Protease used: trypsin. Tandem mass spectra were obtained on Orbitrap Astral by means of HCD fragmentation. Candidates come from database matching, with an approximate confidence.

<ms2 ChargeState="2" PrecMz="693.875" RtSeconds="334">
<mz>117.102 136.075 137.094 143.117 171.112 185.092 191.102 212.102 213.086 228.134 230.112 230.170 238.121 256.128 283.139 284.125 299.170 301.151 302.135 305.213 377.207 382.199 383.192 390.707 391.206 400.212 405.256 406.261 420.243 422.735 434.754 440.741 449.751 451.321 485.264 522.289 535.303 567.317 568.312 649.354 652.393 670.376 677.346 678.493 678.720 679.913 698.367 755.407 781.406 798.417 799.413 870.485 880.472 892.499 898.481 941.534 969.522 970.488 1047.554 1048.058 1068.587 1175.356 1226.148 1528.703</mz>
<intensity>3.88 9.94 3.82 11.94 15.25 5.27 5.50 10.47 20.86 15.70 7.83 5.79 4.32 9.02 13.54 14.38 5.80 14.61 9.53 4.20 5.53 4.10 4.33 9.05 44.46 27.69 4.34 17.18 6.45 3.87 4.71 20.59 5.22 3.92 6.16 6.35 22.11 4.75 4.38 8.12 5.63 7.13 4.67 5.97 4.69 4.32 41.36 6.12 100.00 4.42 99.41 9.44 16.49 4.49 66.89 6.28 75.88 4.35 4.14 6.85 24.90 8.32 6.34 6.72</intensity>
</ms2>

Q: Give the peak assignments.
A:
m/z 191.102: y2
m/z 406.261: b1
m/z 535.303: b2
m/z 698.367: b3
m/z 799.413: b4
m/z 898.481: b5
m/z 969.522: b6
m/z 1068.587: b7
m/z 301.151: y3-H2O
m/z 302.135: y3-NH3
m/z 781.406: b4-H2O
m/z 880.472: b5-H2O
m/z 670.376: a3
m/z 870.485: a5
m/z 143.117: internal VA-CO
m/z 171.112: internal VA
m/z 212.102: internal QT-H2O
m/z 228.134: internal VQ
m/z 230.112: internal QT
m/z 299.170: internal AVQ
m/z 136.075: imm(Y)
m/z 305.213: intact tag

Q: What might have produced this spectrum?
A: [TMTpro]-TEYTVAVQTA 99%